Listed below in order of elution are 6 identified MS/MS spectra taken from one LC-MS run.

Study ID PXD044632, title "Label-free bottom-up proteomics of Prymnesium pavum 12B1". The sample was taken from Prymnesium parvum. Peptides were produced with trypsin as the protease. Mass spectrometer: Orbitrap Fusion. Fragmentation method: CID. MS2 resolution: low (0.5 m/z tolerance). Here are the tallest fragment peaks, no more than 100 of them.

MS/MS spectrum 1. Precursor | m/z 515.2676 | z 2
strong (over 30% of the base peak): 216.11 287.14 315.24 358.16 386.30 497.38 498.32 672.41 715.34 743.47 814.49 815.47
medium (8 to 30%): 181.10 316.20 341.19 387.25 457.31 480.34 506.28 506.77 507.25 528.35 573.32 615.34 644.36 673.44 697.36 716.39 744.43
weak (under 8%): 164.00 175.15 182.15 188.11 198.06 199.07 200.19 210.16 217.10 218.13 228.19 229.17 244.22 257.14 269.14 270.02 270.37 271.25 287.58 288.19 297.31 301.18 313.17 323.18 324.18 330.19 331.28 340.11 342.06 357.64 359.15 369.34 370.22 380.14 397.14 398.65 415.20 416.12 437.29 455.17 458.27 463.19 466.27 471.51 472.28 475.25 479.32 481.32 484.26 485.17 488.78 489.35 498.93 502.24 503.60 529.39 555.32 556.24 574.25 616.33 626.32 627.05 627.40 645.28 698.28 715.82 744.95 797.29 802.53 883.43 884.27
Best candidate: SQAAGSAAAPAK - very strong, 99%
Fragment annotation:
- b2-H2O, 198.06
- b2-NH3, 199.07
- b2, 216.11
- b3-H2O, 269.14
- b3, 287.14
- y3, 315.24
- a4, 330.19
- b4-H2O, 340.11
- b4-NH3, 341.19
- b4, 358.16
- b4 13C, 359.15
- y4, 386.30
- b5-H2O, 397.14
- b5, 415.20
- b5 13C, 416.12
- y5, 457.31
- y5 13C, 458.27
- b6-H2O, 484.26
- b6, 502.24
- p-H2O 2+, 506.28
- y6, 528.35
- y6 13C, 529.39
- b7-H2O, 555.32
- b7, 573.32
- b7 13C, 574.25
- y7, 615.34
- b8-H2O, 626.32
- b8, 644.36
- b8 13C, 645.28
- y8, 672.41
- y8 13C, 673.44
- b9-H2O, 697.36
- b9, 715.34
- y9, 743.47
- y9 13C, 744.43
- y10, 814.49
- y10 13C, 815.47
- b11, 883.43

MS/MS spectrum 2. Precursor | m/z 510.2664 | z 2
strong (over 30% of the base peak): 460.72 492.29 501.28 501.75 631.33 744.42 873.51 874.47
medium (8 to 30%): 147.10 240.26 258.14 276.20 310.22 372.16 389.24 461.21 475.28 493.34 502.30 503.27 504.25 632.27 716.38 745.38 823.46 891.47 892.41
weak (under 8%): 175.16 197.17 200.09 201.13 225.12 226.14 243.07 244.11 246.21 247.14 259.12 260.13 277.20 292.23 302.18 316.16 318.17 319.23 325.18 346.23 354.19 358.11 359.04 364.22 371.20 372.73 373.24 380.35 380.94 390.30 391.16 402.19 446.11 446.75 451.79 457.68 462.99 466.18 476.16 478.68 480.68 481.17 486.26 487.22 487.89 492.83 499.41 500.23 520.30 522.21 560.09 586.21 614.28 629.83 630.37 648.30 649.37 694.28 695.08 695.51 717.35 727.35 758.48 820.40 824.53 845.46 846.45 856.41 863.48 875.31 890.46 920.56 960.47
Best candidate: RSQMQLEK - very strong, 99%
Fragment annotation:
- y1, 147.10
- b2-H2O, 226.14
- y2-H2O, 258.14
- y2, 276.20
- b3-H2O, 354.19
- b3, 372.16
- y3, 389.24
- y3 13C, 390.30
- a4, 475.28
- b4-NH3, 486.26
- y4-H2O, 499.41
- p-H2O 2+, 501.75
- b4, 503.27
- b4 13C, 504.25
- b5-NH3, 614.28
- y5-H2O, 630.37
- b5, 631.33
- b5 13C, 632.27
- y5, 648.30
- a6, 716.38
- b6-NH3, 727.35
- b6, 744.42
- b6 13C, 745.38
- y6-H2O, 758.48
- b7-NH3, 856.41
- y7, 863.48
- b7, 873.51
- b7 13C, 874.47

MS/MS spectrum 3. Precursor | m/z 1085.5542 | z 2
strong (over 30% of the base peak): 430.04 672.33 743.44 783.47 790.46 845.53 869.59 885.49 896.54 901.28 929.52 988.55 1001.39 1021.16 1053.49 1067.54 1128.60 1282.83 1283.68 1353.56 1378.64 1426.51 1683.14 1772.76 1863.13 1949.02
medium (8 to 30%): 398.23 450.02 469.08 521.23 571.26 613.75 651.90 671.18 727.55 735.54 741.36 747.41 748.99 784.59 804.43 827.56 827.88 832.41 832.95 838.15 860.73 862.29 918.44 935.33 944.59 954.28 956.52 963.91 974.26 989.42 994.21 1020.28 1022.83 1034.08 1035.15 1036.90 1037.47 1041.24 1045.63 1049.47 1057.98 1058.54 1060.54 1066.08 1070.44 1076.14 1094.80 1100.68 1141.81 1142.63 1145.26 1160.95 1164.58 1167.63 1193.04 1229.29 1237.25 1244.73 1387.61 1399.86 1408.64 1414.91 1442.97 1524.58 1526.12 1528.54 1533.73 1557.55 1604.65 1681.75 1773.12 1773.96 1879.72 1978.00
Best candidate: TPAKPAATSTPSAATPGAAWTSK - strong, 90%
Fragment annotation:
- b4, 398.23
- y4, 521.23
- y9, 918.44
- y22 2+, 1035.15
- y11, 1060.54
- b13-NH3, 1164.58
- y13, 1244.73
- b15, 1353.56
- y16, 1533.73
- y17, 1604.65
- y19, 1772.76

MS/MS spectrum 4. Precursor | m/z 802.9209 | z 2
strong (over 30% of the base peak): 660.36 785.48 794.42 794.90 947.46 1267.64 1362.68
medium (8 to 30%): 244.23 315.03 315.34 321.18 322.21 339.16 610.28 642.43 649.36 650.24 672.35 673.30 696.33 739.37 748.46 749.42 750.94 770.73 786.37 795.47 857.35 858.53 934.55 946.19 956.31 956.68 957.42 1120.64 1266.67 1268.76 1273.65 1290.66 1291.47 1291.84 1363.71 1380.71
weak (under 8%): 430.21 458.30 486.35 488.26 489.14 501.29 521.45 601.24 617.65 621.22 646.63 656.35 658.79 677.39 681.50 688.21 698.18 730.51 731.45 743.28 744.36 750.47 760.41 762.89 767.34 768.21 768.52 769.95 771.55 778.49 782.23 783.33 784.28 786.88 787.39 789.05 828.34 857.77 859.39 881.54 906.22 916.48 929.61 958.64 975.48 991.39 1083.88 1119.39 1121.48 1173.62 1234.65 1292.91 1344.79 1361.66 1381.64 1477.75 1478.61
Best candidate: KPIFYVGQGANDAPK - very strong, 99%
Fragment annotation:
- y2, 244.23
- y3, 315.03
- b3-H2O, 321.18
- b3, 339.16
- y4, 430.21
- a4, 458.30
- b4, 486.35
- a5, 621.22
- b5, 649.36
- y7, 672.35
- b6-NH3, 731.45
- b6, 748.46
- y8-H2O, 782.23
- y8-NH3, 783.33
- p-NH3 2+, 794.90
- y9, 857.35
- b8-NH3, 916.48
- y10, 956.31
- y11, 1119.39
- y12, 1266.67
- b12-NH3, 1273.65
- b12, 1290.66
- y13-NH3, 1362.68
- y13-NH3 13C, 1363.71

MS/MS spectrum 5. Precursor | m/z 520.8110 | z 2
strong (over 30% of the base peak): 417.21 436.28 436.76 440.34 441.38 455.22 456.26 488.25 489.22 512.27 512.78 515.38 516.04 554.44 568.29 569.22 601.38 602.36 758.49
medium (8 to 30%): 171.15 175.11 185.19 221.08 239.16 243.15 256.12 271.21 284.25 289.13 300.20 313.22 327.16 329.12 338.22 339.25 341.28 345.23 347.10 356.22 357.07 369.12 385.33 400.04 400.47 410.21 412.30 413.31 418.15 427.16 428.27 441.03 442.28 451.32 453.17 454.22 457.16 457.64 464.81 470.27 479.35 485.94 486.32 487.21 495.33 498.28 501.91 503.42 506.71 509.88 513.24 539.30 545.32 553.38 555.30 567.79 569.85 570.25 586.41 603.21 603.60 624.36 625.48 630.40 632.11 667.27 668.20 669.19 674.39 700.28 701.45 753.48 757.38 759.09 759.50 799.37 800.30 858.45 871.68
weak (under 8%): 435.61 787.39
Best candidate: VALGVIAQNR - very strong, 99%
Fragment annotation:
- b2, 171.15
- y1, 175.11
- a3, 256.12
- b3, 284.25
- y2, 289.13
- a4, 313.22
- b4, 341.28
- y3, 417.21
- y8 2+, 435.61
- b5, 440.34
- y4-H2O, 470.27
- y4, 488.25
- p-NH3 2+, 512.78
- b6, 553.38
- y5, 601.38
- b7, 624.36
- y7, 757.38

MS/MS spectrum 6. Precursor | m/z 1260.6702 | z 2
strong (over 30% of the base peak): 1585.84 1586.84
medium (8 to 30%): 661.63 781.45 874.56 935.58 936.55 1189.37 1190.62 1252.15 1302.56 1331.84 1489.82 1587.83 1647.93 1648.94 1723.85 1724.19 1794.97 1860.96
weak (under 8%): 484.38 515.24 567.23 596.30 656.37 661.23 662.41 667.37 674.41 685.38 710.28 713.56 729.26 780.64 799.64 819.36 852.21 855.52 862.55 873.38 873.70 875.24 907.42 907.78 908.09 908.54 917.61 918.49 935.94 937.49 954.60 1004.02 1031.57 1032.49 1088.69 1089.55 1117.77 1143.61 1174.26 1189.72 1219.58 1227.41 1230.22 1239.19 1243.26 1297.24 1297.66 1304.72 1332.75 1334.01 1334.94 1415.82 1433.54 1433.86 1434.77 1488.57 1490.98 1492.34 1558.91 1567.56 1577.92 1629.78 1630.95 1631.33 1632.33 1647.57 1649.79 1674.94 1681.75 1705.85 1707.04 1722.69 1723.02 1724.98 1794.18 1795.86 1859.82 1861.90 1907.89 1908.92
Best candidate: LTATQVLAHPWITGSAPDTSLAAAK - very strong, 99%
Fragment annotation:
- b5, 515.24
- b6-H2O, 596.30
- y7, 661.63
- b8-NH3, 781.45
- y9-H2O, 855.52
- y9, 873.38
- b9-H2O, 917.61
- b9-NH3, 918.49
- b9, 935.58
- y11, 1031.57
- y12, 1088.69
- y13, 1189.37
- a11, 1190.62
- y14, 1302.56
- b12, 1331.84
- b12 13C, 1332.75
- b13-NH3, 1415.82
- b14, 1489.82
- b14 13C, 1490.98
- b15-H2O, 1558.91
- y16, 1585.84
- b16-NH3, 1630.95
- b16, 1647.93
- y17-NH3, 1705.85
- y17-NH3 13C, 1707.04
- y17, 1723.02